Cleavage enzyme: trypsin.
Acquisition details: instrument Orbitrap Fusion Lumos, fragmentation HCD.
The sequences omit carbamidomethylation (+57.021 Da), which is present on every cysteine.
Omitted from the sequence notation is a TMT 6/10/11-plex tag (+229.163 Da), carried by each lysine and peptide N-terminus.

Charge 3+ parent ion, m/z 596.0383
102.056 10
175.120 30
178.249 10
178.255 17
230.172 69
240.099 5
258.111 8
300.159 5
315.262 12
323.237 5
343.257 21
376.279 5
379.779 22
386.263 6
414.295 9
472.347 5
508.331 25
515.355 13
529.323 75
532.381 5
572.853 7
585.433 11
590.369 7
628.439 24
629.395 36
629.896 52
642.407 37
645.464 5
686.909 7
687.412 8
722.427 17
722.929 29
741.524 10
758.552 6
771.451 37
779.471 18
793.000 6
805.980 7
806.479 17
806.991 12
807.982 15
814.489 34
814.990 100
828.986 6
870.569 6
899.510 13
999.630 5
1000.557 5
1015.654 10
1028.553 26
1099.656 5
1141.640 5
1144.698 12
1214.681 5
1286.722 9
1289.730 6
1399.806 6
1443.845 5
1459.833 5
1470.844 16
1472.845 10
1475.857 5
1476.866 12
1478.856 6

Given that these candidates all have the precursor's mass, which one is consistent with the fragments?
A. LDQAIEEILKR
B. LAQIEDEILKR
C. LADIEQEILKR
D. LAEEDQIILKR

Answer: C

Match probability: 99%
Assignments: 175.120 is y1; 532.381 is y2; 645.464 is y3; 323.237 is y3++; 758.552 is y4; 379.779 is y4++; 1015.654 is y6; 508.331 is y6++; 1144.698 is y7; 572.853 is y7++; 629.395 is y8++; 686.909 is y9++; 1443.845 is y10; 722.427 is y10++; 343.257 is b1; 414.295 is b2; 529.323 is b3; 642.407 is b4; 771.451 is b5; 899.510 is b6; 1028.553 is b7; 1141.640 is b8; 515.355 is y2-NH3; 628.439 is y3-NH3; 741.524 is y4-NH3; 870.569 is y5-NH3; 315.262 is a1; 1000.557 is a7; 240.099 is internal-EQ-H2O; 258.111 is internal-EQ; 300.159 is internal-ADI; 102.056 is E immonium; 230.172 is tag ion; 629.896 is y8++ iso1; 687.412 is y9++ iso1; 722.929 is y10++ iso1